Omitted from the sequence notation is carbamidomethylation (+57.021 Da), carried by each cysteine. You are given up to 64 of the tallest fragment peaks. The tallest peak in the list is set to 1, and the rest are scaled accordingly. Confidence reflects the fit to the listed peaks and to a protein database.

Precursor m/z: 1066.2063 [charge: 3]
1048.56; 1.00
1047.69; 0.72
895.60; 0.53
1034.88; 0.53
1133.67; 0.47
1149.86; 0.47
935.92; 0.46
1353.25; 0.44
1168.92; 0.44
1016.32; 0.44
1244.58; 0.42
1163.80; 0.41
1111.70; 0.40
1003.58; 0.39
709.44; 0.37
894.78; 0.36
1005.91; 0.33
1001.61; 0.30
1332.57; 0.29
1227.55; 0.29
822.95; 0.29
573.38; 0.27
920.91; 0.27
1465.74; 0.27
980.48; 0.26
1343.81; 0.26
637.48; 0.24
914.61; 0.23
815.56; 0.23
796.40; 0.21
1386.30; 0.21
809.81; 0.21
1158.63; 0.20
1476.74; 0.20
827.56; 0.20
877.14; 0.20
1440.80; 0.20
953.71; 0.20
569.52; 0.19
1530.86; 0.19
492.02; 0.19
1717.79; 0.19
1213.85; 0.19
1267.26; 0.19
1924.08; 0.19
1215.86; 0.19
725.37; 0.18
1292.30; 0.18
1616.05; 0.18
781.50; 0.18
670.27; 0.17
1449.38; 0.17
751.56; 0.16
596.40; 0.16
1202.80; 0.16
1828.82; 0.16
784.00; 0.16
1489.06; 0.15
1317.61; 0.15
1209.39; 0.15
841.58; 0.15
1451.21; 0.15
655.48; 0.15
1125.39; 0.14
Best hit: GAYTVYGSEETPEFLLLASGSEVSLAVEAAK[Label:13C(6)15N(2)] 90%
Modified residues: a heavy SILAC label on K31; Formula: C137[13C]6H222N30[15N]2O50; Monoisotopic mass: 3195.5955 Da; Mass error: +0.5 ppm; Intensity explained: 35%; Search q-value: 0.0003; From protein: Transketolase (tkt, P66962); Protein positions: 539-569; Species: Staphylococcus aureus
Matched peaks: y6 (596.40), y7 (709.44), y8 (796.40), y9 (895.60), y11 (1111.70), y12 (1168.92), y26^2 (1353.25), b6 (655.48), b11 (1158.63), b15^2 (822.95), b17^2 (935.92), b24^2 (1244.58), b27^2 (1386.30), b6-H2O (637.48), b8-H2O (781.50), b19-H2O^2 (1005.91), b20-H2O^2 (1034.88), b25-H2O^2 (1292.30), a12 (1227.55), b18-H2O or y19-H2O (1924.08)

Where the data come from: Sample source (organism): Staphylococcus aureus subsp. aureus str. Newman. Recorded for this sample: strain: Newman; material: cells; medium: chemically defined medium without methionine; treatment: methionine addition after methionine deprivation; dose: 10 mM methionine. For digestion, trypsin was used. MS2 resolution: low (0.5 m/z tolerance).